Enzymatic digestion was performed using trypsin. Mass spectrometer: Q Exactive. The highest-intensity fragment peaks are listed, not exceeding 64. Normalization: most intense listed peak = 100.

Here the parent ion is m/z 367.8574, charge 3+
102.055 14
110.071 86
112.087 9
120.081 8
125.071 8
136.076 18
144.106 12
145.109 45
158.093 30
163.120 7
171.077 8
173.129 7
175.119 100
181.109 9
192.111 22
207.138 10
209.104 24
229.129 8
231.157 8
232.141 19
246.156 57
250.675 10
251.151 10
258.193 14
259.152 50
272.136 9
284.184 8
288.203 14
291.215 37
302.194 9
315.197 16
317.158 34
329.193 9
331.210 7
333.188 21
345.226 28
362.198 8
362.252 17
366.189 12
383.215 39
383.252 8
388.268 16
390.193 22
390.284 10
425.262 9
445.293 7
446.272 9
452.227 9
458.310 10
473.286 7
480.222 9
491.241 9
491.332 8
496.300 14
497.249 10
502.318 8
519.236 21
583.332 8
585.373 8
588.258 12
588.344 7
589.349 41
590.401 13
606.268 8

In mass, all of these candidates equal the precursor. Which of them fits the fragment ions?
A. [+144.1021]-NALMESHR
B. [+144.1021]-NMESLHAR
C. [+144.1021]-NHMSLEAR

Chosen: B ([+144.1021]-NMESLHAR). Matches among the b and y ions: 2 for A, 10 for B and 3 for C.

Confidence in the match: 0.99
Fragment assignments:
y1 175.119
y2 246.156
y3 383.215
y3^2+ 192.111
y4 496.300
y5 583.332
b1 259.152
b2 390.193
b3 519.236
b4 606.268
y1-17 158.093
y2-17 229.129
y3-17 366.189
b4-18 588.258
a1 231.157
a2 362.198
a3 491.241
internal HA-28 181.109
internal HA 209.104
internal LH 251.151
immonium E 102.055
immonium H 110.071
immonium R-17 112.087
tag ion 145.109